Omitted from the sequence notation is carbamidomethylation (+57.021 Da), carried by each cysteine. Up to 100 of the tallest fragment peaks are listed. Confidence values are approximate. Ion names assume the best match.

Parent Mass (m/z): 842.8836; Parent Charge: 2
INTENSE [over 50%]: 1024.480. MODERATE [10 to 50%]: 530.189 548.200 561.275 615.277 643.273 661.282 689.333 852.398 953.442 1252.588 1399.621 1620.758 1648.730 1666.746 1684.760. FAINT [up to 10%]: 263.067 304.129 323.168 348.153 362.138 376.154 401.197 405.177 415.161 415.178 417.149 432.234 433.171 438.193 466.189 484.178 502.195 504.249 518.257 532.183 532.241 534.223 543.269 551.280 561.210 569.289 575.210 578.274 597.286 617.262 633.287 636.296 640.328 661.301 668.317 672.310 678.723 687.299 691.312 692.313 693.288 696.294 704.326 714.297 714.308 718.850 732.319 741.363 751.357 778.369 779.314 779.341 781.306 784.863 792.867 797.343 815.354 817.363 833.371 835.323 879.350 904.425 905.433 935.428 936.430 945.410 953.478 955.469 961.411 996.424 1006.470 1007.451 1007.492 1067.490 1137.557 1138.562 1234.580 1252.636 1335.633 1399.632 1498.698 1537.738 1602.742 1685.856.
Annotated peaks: 432.234 y3 +WAR, 561.275 y4 +E, 689.333 y5 +Q, 852.398 y6 +Y, 953.442 y7 +T, 1024.480 y8 +A, 1137.557 y9 +I, 569.289 y9 2+, 1252.588 y10 +D, 1399.632 y11 +M(+15.99), 1498.698 y12 +V, 778.369 y13 2+ +G, 433.171 b4, 548.200 b5 +D, 661.282 b6 +I, 732.319 b7 +A, 833.371 b8 +T, 996.424 b9 +Y, 543.269 y4-H2O, 672.310 y5-NH3, 935.428 y7-H2O, 936.430 y7-NH3, 1006.470 y8-H2O, 1007.451 y8-NH3, 1234.580 y10-H2O, 1335.633 y11-CH4SO, 691.312 y11-H2O 2+, 415.161 b4-H2O, 530.189 b5-H2O, 597.286 b6-CH4SO, 643.273 b6-H2O, 668.317 b7-CH4SO, 714.308 b7-H2O, 815.354 b8-H2O, 405.177 a4, 633.287 a6, 704.326 a7, 1684.760 precursor, 263.067 internal M(+15.99)D, 304.129 internal GVM(+15.99), 362.138 internal VM(+15.99)D, 376.154 internal M(+15.99)DI, 1138.562 y9 13C
Best hit: EGVM(+15.99)DIATYQEWAR 99%
Mods: oxidation on M4
Theoretical neutral mass: 1683.7563 Da
Precursor error: -2.1 ppm
Matched intensity: 72%
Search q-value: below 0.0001
Source protein: Complement component C9 (c9, A0A8C9X220)
Measured neutral mass: 1683.753 Da
Residues the ladder does not order: W12-R14
Probably mixed in: ASAEEQYYGYAGAFR (2+), giving 741.363 y7, 779.314 b7, 904.425 y8, 1067.490 y9

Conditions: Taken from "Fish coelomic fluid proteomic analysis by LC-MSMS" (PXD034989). Proteins were cut into peptides with trypsin. For these measurements the instrument was timsTOF Pro.